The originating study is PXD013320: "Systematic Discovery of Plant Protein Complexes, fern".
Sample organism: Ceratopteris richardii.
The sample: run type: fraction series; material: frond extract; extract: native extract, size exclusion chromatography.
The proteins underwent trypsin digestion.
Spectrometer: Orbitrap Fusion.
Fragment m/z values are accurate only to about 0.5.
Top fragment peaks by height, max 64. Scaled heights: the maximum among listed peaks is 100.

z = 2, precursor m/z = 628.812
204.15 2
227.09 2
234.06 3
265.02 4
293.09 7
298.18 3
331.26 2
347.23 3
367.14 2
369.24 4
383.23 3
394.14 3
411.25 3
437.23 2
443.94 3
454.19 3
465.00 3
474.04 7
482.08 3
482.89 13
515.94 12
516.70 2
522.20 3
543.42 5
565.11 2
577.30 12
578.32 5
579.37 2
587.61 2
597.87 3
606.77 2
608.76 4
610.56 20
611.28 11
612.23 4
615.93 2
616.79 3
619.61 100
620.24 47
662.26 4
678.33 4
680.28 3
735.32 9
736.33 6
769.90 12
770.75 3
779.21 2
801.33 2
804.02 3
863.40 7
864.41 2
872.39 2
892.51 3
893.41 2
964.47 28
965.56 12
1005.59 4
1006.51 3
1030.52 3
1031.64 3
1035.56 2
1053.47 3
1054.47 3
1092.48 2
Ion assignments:
619.61,precursor-H2O(2+)
964.47,y9
482.89,y9(2+)
577.30,y5
965.56,y9 iso1
735.32,y7
863.40,y8
293.09,b2
578.32,y5 iso1
678.33,y6
265.02,a2
662.26,b6-H2O
680.28,b6
522.20,b4
1053.47,b9
394.14,b3
367.14,y3
872.39,b8-H2O
204.15,y2
1092.48,b10-H2O
864.41,y8 iso1
What it could be:
* YETQGTPLYGK | confident, 99%
PTMs: none
Bonds covered: 7 of 10